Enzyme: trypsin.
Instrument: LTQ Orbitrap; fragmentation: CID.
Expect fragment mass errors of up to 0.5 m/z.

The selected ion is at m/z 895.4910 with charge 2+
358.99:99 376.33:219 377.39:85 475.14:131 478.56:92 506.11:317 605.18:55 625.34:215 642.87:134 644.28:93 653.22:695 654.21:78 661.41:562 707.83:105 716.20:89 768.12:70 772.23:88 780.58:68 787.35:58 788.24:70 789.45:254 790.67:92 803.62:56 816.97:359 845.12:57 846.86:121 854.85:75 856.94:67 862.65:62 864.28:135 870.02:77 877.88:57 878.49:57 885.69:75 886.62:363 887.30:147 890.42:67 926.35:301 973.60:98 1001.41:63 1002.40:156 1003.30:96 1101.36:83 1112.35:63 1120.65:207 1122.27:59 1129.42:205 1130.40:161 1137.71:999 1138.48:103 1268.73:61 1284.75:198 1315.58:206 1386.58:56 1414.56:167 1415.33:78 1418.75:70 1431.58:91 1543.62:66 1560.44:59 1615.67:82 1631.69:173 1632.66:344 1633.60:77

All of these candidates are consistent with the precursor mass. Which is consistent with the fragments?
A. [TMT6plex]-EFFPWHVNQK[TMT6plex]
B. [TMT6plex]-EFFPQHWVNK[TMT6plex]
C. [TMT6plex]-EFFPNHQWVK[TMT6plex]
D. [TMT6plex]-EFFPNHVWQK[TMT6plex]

Choice C ([TMT6plex]-EFFPNHQWVK[TMT6plex]). Totals of matched b and y ions: 13 for A, 12 for B, 19 for C and 16 for D.

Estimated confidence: 99%
Annotated peaks: 358.99: b1, 376.33: y1, 475.14: y2, 506.11: b2, 625.34: a3, 642.87: y8++, 644.28: y3-NH3, 653.22: b3, 654.21: b3 iso1, 661.41: y3, 716.20: y9++, 772.23: y4-NH3, 789.45: y4, 864.28: b5, 886.62: parent-H2O++, 926.35: y5, 1001.41: b6, 1101.36: a7, 1112.35: b7-NH3, 1129.42: b7, 1130.40: b7 iso1, 1137.71: y7, 1284.75: y8, 1315.58: b8, 1386.58: a9, 1414.56: b9, 1431.58: y9